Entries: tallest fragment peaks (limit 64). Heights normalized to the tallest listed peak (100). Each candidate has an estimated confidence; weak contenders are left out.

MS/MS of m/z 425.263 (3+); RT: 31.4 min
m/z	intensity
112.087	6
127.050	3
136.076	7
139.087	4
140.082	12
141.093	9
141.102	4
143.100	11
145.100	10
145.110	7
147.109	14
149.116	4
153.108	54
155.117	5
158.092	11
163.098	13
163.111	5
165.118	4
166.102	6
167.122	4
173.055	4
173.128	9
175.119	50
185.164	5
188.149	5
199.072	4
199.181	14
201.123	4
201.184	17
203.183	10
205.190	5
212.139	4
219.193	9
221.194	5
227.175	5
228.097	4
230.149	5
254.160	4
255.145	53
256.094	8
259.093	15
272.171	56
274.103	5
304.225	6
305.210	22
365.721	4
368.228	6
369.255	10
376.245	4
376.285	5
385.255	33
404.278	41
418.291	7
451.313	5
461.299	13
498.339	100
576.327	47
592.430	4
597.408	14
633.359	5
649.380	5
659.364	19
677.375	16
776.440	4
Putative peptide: [iTRAQ8plex]-VGDTVIIPR
Estimated confidence: almost certain, 99%
Mods: an iTRAQ 8-plex tag on the N-terminus
Chemical formula: C50[13C]7H100N15[15N]O16
Matched intensity: 64%
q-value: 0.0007
Peak identities:
175.119,y1
272.171,y2
385.255,y3
498.339,y4
597.408,y5
404.278,b1
461.299,b2
576.327,b3
677.375,b4
776.440,b5
158.092,y1-NH3
254.160,y2-H2O
255.145,y2-NH3
368.228,y3-NH3
659.364,b4-H2O
376.285,a1
649.380,a4
173.055,int GD
173.128,int TV-CO
199.181,int II-CO
201.123,int TV
227.175,int II
256.094,int GDT-H2O
274.103,int GDT
112.087,immonium R-NH3
305.210,cleaved tag

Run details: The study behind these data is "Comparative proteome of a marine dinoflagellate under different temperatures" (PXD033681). Taxonomy: Prorocentrum donghaiense. Sample details: material: cells; medium: K medium in filtered seawater (30 psu); itraq mix: 19, 22, 25 and 28 °C, two biological replicates each. Enzymatic digestion was performed using trypsin. The spectra come from Q Exactive, and fragmentation was by HCD.